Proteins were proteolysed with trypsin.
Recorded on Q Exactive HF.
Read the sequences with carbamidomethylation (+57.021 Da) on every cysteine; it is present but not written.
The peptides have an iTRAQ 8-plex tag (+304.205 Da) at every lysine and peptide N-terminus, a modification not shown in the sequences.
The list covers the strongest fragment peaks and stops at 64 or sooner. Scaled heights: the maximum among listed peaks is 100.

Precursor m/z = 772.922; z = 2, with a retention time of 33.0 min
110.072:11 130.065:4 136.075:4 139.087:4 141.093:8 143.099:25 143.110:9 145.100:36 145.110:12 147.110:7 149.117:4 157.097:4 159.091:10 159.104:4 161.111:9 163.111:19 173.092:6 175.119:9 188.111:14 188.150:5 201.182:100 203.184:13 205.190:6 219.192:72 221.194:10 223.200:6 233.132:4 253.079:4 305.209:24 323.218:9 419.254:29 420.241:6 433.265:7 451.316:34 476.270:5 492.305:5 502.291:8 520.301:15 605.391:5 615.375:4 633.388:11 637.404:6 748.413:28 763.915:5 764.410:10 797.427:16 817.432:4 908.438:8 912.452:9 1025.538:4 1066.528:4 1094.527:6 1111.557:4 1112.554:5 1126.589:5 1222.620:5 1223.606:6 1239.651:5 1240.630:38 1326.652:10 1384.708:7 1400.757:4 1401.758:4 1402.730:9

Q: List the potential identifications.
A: NTIDCWK
Match confidence: confident, 99%

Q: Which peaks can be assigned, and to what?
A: y1 at 451.316; y2 at 637.404; y3 at 797.427; y4 at 912.452; y5 at 1025.538; y6 at 1126.589; b1 at 419.254; b2 at 520.301; b3 at 633.388; b4 at 748.413; b5 at 908.438; b6 at 1094.527; b2-H2O at 502.291; b3-H2O at 615.375; a2 at 492.305; a3 at 605.391; a6 at 1066.528; p-H2O^2+ at 763.915; p-NH3^2+ at 764.410; immonium W at 159.091

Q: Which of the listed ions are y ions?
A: y1, y2, y3, y4, y5 and y6.

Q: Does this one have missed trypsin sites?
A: No missed cleavages.

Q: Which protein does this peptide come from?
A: ADP/ATP translocase (LVANT2, G1FEX1), residues 255 to 261.

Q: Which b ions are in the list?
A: b1, b2, b3, b4, b5 and b6.